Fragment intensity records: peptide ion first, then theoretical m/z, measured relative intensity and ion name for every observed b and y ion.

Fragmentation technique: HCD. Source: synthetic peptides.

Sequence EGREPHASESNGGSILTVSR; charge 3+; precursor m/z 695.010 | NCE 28
[
175.119 27 = y1
262.151 20 = y2
343.172 5 = b3
353.667 96 = b6++
361.219 22 = y3
389.186 95 = b7++
432.702 73 = b8++
462.267 51 = y4
472.215 49 = b4
497.223 99 = b9++
540.739 60 = b10++
569.268 9 = b5
575.351 90 = y5
597.760 74 = b11++
626.271 49 = b12++
654.782 48 = b13++
688.435 38 = y6
698.298 58 = b14++
706.327 57 = b6
754.840 29 = b15++
775.467 28 = y7
777.364 30 = b7
806.408 40 = y16++
811.382 11 = b16++
832.489 51 = y8
889.510 100 = y9
993.438 8 = b9
1003.553 63 = y10
1090.585 69 = y11
1219.628 27 = y12
1306.660 44 = y13
1377.697 11 = y14
]

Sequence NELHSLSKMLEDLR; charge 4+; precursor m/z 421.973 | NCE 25
[
175.119 37 = y1
202.119 6 = y3++
244.093 7 = b2
288.203 100 = y2
388.702 6 = y6++
397.885 4 = y10+++
403.230 67 = y3
443.571 38 = y11+++
452.750 4 = y7++
481.266 75 = y12+++
496.266 55 = y8++
524.280 19 = y13+++
532.273 26 = y4
552.808 9 = y9++
596.324 35 = y10++
645.357 27 = y5
664.853 6 = y11++
776.397 16 = y6
]

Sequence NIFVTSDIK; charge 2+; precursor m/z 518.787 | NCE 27
[
147.113 2 = y1
228.134 25 = b2
260.197 7 = y2
375.203 9 = b3
405.224 2 = y7++
461.766 1 = y8++
462.256 3 = y4
474.271 1 = b4
563.304 16 = y5
575.319 1 = b5
662.372 24 = y6
777.378 1 = b7
809.440 100 = y7
922.524 1 = y8
]